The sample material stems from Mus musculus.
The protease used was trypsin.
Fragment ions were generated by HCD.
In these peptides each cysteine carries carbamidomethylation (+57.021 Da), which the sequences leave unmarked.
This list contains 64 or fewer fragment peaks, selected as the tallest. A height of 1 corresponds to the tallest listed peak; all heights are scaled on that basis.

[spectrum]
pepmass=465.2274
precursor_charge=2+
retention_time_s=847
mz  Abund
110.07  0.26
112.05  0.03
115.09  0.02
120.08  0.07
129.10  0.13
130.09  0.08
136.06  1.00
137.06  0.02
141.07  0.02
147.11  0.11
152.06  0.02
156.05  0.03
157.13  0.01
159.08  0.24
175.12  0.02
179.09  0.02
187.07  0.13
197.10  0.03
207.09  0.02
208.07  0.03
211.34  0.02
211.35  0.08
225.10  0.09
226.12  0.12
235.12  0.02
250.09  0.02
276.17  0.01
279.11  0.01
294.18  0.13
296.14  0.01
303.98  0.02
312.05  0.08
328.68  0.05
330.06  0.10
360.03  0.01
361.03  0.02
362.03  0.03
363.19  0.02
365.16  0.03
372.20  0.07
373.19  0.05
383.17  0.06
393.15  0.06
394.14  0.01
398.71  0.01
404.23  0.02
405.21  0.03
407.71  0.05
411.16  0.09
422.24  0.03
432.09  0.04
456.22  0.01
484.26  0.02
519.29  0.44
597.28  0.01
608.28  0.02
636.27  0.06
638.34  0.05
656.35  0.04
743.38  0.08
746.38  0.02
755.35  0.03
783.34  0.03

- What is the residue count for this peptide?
  8 residues long.

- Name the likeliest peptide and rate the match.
  DASHPQFK, 99%

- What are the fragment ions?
  147.11  y1
294.18  y2
422.24  y3
519.29  y4
656.35  y5
328.68  y5++
743.38  y6
372.20  y6++
407.71  y7++
187.07  b2
411.16  b4
636.27  b6
783.34  b7
129.10  y1-H2O
130.09  y1-NH3
276.17  y2-H2O
404.23  y3-H2O
405.21  y3-NH3
363.19  y6-H2O++
398.71  y7-H2O++
393.15  b4-H2O
383.17  b7-H2O++
159.08  a2
608.28  a6
755.35  a7
456.22  precursor-H2O++
197.10  internal-SH-CO
207.09  internal-SH-H2O
225.10  internal-SH
226.12  internal-PQ
235.12  internal-HP
296.14  internal-ASH
373.19  internal-PQF
110.07  imm H
120.08  imm F

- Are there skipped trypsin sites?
  No missed sites.

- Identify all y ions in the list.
  y1, y2, y3, y4, y5, y6 and y7.

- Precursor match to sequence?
  Calculated m/z: 465.2274; error: 0.0 ppm.